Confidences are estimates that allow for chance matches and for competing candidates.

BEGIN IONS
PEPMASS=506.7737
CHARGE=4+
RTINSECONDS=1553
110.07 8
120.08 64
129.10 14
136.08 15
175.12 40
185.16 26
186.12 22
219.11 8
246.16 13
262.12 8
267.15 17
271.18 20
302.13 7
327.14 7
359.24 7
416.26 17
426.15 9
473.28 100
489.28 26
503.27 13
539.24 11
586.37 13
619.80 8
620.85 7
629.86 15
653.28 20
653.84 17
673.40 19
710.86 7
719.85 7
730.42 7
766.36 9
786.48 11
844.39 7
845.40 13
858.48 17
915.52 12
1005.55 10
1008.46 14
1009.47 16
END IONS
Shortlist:
1. NC(pam)HINIGTGKEISIGGLAR: 0.70
Annotation: H immonium (110.07) | y1 (175.12) | int(GK) (186.12) | y2 (246.16) | b5++ (327.14) | y3 (359.24) | y4 (416.26) | b3 (426.15) | y5 (473.28) | b4 (539.24) | y6 (586.37) | b11++ (619.80) | y13-H2O++ (620.85) | y13++ (629.86) | b5 (653.28) | y7 (673.40) | b13-H2O++ (710.86) | b13++ (719.85) | b6 (766.36) | y8 (786.48) | y9 (915.52)

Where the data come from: Taxon: Akkermansia muciniphila ATCC BAA-835. Conditions of this sample: strain: MucT (ATCC BAA-835); material: cells; medium: basal medium; treatment: vehicle control; time: 21 h. The digesting enzyme was trypsin. Fragmentation was carried out by HCD, with Orbitrap Exploris 480 as the instrument.